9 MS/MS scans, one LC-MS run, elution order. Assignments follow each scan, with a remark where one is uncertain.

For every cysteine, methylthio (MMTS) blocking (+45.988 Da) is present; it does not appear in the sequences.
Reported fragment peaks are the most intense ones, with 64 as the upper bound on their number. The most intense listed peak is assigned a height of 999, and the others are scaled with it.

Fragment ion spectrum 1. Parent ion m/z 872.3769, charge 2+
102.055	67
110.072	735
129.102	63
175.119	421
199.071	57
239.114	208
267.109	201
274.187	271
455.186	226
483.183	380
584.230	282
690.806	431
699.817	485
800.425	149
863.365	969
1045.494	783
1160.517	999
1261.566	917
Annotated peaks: 1160.517: y11; 863.365: parent-18(2+); 1261.566: y12; 1045.494: y10; 110.072: immonium H; 699.817: y13(2+); 690.806: y13-18(2+); 175.119: y1; 483.183: b4; 584.230: b5; 274.187: y2; 455.186: a4; 239.114: int. HT; 267.109: int. EH; 102.055: immonium E; 199.071: b2-18
Matches:
1. DTEHTN[Deamidated]GGGNVEEEVR (90%)
Mods: deamidation on N6
Calculated monoisotopic mass: 1742.7343 Da

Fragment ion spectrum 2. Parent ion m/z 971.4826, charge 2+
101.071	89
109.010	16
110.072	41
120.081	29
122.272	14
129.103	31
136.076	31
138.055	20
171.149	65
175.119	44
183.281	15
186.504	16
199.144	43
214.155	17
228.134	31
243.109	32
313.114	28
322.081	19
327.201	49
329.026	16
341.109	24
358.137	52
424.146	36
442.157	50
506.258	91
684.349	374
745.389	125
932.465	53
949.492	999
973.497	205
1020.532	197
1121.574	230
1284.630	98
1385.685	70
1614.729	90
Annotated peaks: 949.492: y9; 684.349: y6; 1121.574: y11; 1020.532: y10; 1284.630: y12; 101.071: immonium Q; 1385.685: y13; 171.149: a2; 932.465: y9-17; 358.137: int. QND; 327.201: b3; 175.119: y1; 199.144: b2; 243.109: int. QN; 136.076: immonium Y; 228.134: int. VQ
Matches:
1. VVQNDTYTAPPAPPSPMR via the M+1 peak (99%)
Mods: none
Calculated monoisotopic mass: 1939.9462 Da

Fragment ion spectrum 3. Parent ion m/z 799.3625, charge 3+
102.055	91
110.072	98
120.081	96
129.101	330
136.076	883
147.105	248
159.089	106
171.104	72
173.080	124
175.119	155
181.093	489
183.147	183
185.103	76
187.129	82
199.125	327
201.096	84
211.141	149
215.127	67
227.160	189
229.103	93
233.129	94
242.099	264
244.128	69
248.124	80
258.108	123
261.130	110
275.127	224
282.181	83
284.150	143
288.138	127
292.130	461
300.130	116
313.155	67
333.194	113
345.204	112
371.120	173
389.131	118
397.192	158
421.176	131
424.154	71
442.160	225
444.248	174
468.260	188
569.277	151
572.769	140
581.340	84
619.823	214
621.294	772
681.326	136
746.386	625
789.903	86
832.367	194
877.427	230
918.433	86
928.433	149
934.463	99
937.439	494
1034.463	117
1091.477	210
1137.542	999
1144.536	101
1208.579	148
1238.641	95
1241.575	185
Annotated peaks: 136.076: immonium Y; 937.439: y19(2+); 292.130: b2; 1091.477: y11; 832.367: y17(2+); 928.433: y19-18(2+); 421.176: b3; 1034.463: y10; 300.130: int. NNA; 110.072: immonium H; 120.081: immonium F; 102.055: immonium E; 282.181: int. PLA
Matches:
1. YQETPLATTNNAGPHAASCFGAK via the M+1 peak (80%)

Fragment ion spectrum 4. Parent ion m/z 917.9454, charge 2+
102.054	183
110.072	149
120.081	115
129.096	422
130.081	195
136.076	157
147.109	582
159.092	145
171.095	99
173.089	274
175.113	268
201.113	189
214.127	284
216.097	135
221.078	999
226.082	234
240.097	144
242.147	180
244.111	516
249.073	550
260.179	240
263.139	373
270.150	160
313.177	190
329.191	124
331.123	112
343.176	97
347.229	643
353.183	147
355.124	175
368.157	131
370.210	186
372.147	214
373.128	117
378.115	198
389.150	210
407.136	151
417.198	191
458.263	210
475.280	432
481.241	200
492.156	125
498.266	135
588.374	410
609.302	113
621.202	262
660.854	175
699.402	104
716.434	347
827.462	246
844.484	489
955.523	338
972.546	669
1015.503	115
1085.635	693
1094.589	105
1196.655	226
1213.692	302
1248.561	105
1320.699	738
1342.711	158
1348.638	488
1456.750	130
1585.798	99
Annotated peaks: 221.078: a2; 1085.635: y9; 972.546: y8; 347.229: y3; 249.073: b2; 844.484: y7; 475.280: y4; 588.374: y5; 716.434: y6; 955.523: y8-17; 1213.692: y10; 621.202: b5; 827.462: y7-17; 1196.655: y10-17; 458.263: y4-17; 378.115: b3; 370.210: int. QLQ; 102.054: immonium E; 1342.711: y11; 216.097: int. QS; 498.266: int. QLQQ; 1456.750: y12; 492.156: b4; 699.402: y6-17; 1585.798: y13
Matches:
1. CVENEQLQQQLQSLK via the M+1 peak (99%)
Mods: only the fixed ones
Calculated monoisotopic mass: 1832.8761 Da

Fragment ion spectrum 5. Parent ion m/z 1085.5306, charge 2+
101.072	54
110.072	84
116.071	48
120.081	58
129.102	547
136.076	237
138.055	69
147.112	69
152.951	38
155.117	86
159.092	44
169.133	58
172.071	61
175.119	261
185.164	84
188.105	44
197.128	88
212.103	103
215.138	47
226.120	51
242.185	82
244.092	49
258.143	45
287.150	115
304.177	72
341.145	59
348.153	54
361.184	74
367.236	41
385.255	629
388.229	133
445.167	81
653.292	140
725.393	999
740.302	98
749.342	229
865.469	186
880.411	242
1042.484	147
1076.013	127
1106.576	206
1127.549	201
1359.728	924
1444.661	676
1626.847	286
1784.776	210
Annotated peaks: 725.393: y6; 1444.661: b12; 385.255: y3; 175.119: y1; 1784.776: b15; 1127.549: b9; 865.469: b7; 1042.484: y9; 1076.013: parent-18(2+); 287.150: b2-17; 110.072: immonium H; 304.177: b2; 341.145: int. DPQ; 120.081: immonium F; 101.072: immonium Q; 226.120: int. PQ; 244.092: int. QD
Matches:
1. FRPHLVDFDAMDPQDPIR via the M+1 peak (85%)
Mods: none
Calculated monoisotopic mass: 2168.0473 Da

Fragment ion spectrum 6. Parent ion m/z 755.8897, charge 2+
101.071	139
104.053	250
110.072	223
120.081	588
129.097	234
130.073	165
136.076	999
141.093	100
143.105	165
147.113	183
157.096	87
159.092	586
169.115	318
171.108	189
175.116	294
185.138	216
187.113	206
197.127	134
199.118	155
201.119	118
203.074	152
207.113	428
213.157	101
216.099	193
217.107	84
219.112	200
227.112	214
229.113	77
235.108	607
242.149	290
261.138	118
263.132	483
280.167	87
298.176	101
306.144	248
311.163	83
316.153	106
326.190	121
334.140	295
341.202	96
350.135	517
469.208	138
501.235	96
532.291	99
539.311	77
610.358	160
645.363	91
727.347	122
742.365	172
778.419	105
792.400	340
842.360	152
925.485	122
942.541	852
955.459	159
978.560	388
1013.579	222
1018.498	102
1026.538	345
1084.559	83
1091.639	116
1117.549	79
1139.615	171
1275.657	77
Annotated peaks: 136.076: immonium Y; 942.541: y8; 235.108: b2; 120.081: immonium F; 159.092: immonium W; 350.135: b3; 207.113: a2; 334.140: int. ADF; 1013.579: y9; 147.113: y1; 610.358: int. PSLLQA; 101.071: immonium Q; 298.176: int. PSL; 532.291: y4; 280.167: int. PSL-18
Matches:
1. YADFAPSLLQAWK via the M+1 peak (99%)
Mods: none
Calculated monoisotopic mass: 1508.7664 Da

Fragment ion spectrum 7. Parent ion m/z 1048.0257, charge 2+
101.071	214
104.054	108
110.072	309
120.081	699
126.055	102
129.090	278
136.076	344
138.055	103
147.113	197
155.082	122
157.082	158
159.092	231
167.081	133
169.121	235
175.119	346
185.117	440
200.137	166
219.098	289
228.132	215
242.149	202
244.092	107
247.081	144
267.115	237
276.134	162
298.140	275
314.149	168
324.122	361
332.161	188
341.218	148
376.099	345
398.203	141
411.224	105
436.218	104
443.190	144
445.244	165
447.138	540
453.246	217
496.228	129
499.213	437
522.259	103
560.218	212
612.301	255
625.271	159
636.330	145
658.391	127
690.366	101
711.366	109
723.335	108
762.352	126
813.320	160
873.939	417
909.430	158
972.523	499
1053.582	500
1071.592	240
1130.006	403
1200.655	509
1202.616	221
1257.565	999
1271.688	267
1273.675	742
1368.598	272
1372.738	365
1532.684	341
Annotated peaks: 1273.675: y11; 1053.582: y9-18; 972.523: y8; 1372.738: y12; 175.119: y1; 136.076: immonium Y; 1071.592: y9; 267.115: a2; 159.092: immonium W; 1202.616: y10; 101.071: immonium Q; 658.391: y6; 104.054: immonium M
Matches:
1. YMSSGPVVAMVWQGLDVVR via the M+1 peak (90%)
Mods: none
Calculated monoisotopic mass: 2093.0438 Da

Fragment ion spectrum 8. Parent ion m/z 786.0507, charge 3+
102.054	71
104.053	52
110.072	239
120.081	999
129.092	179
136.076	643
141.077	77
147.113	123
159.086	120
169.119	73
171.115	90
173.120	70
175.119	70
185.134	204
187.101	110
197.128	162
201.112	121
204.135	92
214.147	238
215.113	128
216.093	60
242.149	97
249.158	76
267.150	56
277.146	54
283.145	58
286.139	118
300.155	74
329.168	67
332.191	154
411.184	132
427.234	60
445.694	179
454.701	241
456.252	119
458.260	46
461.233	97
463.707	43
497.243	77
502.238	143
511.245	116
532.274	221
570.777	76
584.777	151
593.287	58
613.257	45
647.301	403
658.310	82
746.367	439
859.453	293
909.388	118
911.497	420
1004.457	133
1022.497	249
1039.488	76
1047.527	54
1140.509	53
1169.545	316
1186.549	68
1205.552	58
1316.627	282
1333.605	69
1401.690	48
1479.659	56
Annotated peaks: 120.081: immonium F; 136.076: immonium Y; 746.367: y7; 647.301: y6; 1169.545: b10-17; 859.453: y8; 1316.627: y11; 1022.497: y9; 454.701: b8-18(2+); 110.072: immonium H; 532.274: y5; 332.191: y3; 584.777: b10-18(2+); 411.184: b7-18(2+); 147.113: y1; 909.388: b8-17; 286.139: int. VDA; 511.245: b9-18(2+); 242.149: b2; 461.233: y4; 204.135: y2; 658.310: b11-18(2+); 1039.488: b9; 102.054: immonium E; 1333.605: b11; 1186.549: b10; 1479.659: b12-17; 104.053: immonium M; 613.257: b5-18; 463.707: b8(2+)
Matches:
1. QLEEMAHSIFFYLVDAEQGK via the M+1 peak (99%)
Mods: none
Calculated monoisotopic mass: 2354.1253 Da

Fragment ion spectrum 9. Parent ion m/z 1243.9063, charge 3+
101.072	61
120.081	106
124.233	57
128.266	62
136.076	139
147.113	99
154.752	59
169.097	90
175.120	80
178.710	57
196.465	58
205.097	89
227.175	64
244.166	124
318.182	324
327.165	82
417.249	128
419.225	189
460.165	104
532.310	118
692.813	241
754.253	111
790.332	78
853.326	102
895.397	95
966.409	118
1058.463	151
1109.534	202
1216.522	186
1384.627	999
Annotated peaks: 1384.627: y13; 318.182: b3; 692.813: y13(2+); 419.225: y4; 1216.522: y11; 1058.463: y9; 136.076: immonium Y; 417.249: b4; 532.310: y5; 120.081: immonium F; 147.113: y1; 895.397: y8; 169.097: int. PA; 205.097: b2; 327.165: int. PAGT; 101.072: immonium Q
Matches:
1. GFIVFNNDDWYMNVDLQTGLPAGTYCDVISGQK via the M+3 peak (85%)
Mods: only the fixed ones
Calculated monoisotopic mass: 3725.6840 Da

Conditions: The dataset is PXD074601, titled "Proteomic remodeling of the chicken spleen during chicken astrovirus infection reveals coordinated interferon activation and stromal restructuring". The sample analysed here came from Gallus gallus. Conditions of this sample: strain: specific-pathogen-free White Leghorn; material: spleen; time: 4 days post-infection. The digest was prepared with trypsin. Spectra were acquired on Q Exactive.